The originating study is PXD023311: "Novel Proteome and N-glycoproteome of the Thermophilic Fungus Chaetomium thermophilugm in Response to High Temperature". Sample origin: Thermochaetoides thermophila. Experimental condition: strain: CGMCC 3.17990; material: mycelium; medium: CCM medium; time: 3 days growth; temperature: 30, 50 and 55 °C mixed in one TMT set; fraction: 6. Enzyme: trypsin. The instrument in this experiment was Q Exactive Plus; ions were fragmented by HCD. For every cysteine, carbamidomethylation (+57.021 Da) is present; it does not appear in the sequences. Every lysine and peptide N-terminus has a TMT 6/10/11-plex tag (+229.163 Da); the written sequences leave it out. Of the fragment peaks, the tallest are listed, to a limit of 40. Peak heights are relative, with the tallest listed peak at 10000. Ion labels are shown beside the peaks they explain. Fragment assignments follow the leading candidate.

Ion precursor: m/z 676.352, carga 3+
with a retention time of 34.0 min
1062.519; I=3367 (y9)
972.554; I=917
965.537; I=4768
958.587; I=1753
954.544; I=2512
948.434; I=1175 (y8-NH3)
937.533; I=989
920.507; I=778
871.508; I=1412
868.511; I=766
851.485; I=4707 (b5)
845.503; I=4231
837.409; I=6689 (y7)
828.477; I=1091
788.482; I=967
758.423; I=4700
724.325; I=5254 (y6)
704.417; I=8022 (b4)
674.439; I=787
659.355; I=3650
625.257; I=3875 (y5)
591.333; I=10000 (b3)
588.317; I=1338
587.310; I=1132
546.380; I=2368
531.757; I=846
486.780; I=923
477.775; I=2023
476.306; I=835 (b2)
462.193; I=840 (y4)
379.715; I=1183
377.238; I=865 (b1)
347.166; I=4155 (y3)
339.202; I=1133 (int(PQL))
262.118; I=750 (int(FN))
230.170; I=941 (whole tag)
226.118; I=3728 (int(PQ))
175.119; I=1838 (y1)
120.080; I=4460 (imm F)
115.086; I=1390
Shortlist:
1. FVDIFNPQLVYDGDR (99%)
Chemical formula: C91[13C]4H140N21[15N]O27
Calculated mass: 2026.0363 Da
Backbone bonds with an ion: 12 of 14
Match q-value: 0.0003
From protein: alpha-glucosidase (CTHT_0031850, G0S4V9)
Location: 561-575
Species: Chaetomium thermophilum
Measured neutral mass: 2026.034 Da
Stretches of unproven order: P7-Q8, G13-D14